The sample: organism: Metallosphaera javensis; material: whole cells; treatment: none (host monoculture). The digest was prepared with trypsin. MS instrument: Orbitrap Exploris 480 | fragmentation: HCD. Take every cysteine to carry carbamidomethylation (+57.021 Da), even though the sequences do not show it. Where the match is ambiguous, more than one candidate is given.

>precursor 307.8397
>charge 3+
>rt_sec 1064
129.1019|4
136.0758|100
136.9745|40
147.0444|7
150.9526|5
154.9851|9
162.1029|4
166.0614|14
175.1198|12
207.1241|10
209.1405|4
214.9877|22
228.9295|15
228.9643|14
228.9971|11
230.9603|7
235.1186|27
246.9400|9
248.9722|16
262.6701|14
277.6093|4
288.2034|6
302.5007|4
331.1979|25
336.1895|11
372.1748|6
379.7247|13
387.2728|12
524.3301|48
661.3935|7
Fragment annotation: y1 +R = 175.1198 | y2 +I = 288.2034 | y3 +V = 387.2728 | y4 +H = 524.3301 | y4(2+) = 262.6701 | y5 +H = 661.3935 | y5(2+) = 331.1979 | y6(2+) +P = 379.7247 | internal-PH-28 = 207.1241 | internal-PH = 235.1186 | immonium Y = 136.0758
Best match: YPHHVIR, 65%; else YPHHVLR, 35%